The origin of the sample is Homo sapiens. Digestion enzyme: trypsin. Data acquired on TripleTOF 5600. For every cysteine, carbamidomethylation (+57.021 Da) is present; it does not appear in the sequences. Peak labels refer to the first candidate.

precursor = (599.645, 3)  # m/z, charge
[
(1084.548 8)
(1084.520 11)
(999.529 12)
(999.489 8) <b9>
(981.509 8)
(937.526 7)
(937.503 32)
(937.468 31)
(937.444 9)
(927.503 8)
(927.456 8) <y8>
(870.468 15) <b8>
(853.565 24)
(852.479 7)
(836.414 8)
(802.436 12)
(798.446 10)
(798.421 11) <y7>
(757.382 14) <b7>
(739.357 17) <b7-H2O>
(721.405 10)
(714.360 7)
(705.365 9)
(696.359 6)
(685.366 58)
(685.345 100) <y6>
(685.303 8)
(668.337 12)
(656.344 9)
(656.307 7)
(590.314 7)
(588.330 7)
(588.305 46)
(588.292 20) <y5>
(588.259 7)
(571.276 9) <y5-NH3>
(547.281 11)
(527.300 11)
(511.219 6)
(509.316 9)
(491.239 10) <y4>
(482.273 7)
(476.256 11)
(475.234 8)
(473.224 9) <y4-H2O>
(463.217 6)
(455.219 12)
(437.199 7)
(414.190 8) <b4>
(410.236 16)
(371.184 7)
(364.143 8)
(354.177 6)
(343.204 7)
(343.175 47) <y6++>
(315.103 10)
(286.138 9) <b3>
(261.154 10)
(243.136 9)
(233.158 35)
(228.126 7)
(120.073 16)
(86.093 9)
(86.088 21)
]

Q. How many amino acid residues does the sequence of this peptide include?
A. 16 residues in total.

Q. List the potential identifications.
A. {"DAVQLETLELPPGCVR": "confident, 99%"}